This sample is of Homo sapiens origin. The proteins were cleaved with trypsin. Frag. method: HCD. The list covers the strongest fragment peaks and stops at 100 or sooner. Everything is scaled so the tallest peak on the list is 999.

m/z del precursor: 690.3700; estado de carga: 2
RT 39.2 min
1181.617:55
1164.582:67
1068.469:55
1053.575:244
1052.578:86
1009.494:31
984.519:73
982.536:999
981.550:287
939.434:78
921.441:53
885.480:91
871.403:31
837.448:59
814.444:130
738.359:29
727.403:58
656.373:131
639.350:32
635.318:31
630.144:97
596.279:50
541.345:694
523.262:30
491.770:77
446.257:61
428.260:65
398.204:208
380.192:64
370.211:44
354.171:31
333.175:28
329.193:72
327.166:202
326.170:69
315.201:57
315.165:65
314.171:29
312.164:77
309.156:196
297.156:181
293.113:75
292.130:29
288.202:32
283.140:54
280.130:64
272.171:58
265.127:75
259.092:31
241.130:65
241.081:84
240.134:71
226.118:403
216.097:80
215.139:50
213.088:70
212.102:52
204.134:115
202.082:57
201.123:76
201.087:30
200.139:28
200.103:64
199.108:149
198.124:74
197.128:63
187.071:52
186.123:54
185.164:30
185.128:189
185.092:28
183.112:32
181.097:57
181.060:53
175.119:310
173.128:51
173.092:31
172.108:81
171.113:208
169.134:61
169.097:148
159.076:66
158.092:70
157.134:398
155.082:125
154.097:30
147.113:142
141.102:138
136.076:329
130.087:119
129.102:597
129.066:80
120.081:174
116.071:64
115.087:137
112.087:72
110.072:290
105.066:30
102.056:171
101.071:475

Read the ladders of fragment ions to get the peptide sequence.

The neutral mass calculated from the precursor m/z 690.3700 and charge 2+ is 1378.725 Da.

y ions: C-terminus first, starting mass water plus a proton (19.018):
y1 175.119: +156.101 = R
y2 272.171: +97.052 = P
y3 329.193: +57.022 = G
y4 428.260: +99.067 = V
y5 541.345: +113.085 = L/I
y6 656.373: +115.028 = tentatively D
y7 727.403: +71.030 = A
y8 814.444: +87.041 = S
y9 885.480: +71.036 = A
y10 982.536: +97.056 = P
y11 1053.575: +71.039 = A
y12 1181.617: +128.042 = Q
Subtract the last y ion from the whole peptide (MH+): 198.12 = maybe P + T; order not shown

b ladder from the N-terminus, baseline proton = 1.007:
b2 199.108: +198.101 = maybe P + T; order not shown
b3 327.166: +128.058 = Q
b4 398.204: +71.038 = A

Putting the steps together: <198.101>QAPASA<115.028>LVGPR. This is not a full sequence. L = Leu or Ile.

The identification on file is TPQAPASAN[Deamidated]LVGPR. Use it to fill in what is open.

Gap 198.101 -> TP (198.100)
Gap 115.028 -> N[Deamidated] (115.027)
Its calculated mass is 1378.720 Da, and the precursor gives 1378.725.

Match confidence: confident
Labelled peaks:
101.071,imm(Q)
112.087,imm(R-NH3)
158.092,y1-NH3
171.113,a2
175.119,y1
181.097,b2-H2O
199.108,b2
240.134,int(APA)
272.171,y2
297.156,int(PQA)
309.156,b3-H2O
312.164,y3-NH3
327.166,b3
329.193,y3
370.211,a4
380.192,b4-H2O
398.204,b4
428.260,y4
491.770,y10++
541.345,y5
635.318,b7-H2O
639.350,y6-NH3
656.373,y6
727.403,y7
814.444,y8
885.480,y9
982.536,y10
1053.575,y11
1181.617,y12